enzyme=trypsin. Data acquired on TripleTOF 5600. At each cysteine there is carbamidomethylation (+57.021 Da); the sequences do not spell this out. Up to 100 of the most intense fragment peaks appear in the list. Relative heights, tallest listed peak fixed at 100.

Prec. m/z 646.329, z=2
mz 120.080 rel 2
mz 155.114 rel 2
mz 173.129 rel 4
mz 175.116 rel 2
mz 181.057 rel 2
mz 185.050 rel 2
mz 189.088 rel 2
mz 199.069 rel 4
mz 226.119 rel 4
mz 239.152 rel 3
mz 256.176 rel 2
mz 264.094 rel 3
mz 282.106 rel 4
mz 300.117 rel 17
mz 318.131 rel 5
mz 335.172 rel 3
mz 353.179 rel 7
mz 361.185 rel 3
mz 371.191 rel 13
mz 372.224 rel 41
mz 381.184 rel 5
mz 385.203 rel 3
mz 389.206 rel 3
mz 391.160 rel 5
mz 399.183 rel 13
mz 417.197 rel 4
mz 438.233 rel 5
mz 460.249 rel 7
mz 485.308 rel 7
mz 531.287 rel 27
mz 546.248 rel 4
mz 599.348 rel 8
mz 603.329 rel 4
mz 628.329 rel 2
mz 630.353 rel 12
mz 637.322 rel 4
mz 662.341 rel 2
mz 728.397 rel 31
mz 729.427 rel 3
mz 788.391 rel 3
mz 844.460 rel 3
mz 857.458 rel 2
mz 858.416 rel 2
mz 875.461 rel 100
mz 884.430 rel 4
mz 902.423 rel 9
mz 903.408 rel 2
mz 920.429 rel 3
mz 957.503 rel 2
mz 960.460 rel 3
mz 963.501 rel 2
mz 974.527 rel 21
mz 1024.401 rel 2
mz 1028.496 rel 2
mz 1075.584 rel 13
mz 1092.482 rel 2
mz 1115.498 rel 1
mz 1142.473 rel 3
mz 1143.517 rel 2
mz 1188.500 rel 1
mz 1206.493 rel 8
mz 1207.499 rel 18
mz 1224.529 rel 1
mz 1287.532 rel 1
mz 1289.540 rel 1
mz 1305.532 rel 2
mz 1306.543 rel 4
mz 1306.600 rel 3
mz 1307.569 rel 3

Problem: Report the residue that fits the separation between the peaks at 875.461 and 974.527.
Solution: gap=99.066; residue=valine (V); residue mass=99.068

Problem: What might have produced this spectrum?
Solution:
1. ESTVFENLPQK: confident

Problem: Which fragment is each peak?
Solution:
875.461	y7+
372.224	y3+
728.397	y6+
974.527	y8+
300.117	b3-H2O+
1075.584	y9+
399.183	b4-H2O+
902.423	b8-H2O+
599.348	y5+
485.308	y4+
318.131	b3+
438.233	y7++
391.160	int(FEN)
546.248	b5-H2O+
226.119	int(PQ)
417.197	b4+
199.069	b2-H2O+
637.322	p-H2O++
920.429	b8+
120.080	Imm-F
857.458	y7-H2O+
903.408	b8-NH3+
957.503	y8-NH3+
189.088	a2+

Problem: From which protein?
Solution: Lactotransferrin (LTF, P14632), residues 226 to 236; number of other genes with the same peptide: 4.

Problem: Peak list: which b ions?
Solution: b3, b4 and b8.

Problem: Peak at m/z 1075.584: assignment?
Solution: Peak at m/z 1075.584, assigned y9+: the last 9 residues (TVFENLPQK), charge 1+.

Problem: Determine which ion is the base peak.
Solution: You are looking at y7+ at m/z 875.461, which corresponds to the last 7 residues (FENLPQK), charge 1+.